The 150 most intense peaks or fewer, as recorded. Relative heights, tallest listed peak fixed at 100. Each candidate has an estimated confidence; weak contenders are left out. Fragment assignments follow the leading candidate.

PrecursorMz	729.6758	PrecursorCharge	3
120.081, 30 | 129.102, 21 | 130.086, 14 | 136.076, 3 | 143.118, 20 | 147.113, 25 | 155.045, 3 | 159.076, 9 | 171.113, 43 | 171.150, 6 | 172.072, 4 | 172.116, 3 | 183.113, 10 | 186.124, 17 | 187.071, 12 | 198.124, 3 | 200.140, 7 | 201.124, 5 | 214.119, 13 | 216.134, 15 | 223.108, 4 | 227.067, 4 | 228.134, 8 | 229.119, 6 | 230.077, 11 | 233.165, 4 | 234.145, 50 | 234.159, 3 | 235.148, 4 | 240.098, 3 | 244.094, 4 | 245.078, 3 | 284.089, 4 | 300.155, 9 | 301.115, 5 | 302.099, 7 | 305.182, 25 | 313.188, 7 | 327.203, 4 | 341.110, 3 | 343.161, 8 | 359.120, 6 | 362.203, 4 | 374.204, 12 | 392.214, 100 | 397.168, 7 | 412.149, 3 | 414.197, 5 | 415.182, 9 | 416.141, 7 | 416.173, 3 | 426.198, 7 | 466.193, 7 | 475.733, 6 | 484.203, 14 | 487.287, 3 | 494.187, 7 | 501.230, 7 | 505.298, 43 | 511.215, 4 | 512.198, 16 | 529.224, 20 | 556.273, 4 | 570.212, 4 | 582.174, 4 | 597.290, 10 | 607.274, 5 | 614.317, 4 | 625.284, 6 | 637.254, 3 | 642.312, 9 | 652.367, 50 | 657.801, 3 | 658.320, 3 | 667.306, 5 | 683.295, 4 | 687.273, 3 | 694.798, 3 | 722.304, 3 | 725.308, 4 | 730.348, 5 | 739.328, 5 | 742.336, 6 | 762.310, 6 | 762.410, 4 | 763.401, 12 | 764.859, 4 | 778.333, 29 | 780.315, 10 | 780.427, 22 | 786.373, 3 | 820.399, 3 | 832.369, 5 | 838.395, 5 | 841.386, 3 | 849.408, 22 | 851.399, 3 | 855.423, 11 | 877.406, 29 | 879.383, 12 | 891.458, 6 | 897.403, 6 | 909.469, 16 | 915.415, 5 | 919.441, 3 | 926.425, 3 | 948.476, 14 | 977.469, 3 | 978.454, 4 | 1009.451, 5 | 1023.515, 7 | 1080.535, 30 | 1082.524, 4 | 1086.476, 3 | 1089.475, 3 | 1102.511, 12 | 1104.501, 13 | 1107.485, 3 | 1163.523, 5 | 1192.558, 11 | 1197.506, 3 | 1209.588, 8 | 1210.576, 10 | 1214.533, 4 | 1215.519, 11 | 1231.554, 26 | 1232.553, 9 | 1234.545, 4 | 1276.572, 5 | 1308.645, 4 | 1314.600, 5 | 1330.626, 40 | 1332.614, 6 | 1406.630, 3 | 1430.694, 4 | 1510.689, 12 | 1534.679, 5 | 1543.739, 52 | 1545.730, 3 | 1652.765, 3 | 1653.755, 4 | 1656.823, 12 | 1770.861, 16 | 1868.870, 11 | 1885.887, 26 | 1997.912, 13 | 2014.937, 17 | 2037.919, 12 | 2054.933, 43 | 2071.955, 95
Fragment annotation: none
Candidates: unknown

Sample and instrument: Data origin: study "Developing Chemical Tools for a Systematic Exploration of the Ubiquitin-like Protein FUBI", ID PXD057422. Taxonomy: Homo sapiens. Conditions of this sample: strain: HEK293T; material: cell lysate pulldown; extract: neutravidin affinity pulldown. Cleaved with trypsin. The instrument was Orbitrap Exploris 480. Charge deconvolution was applied to those fragments whose charge was readable.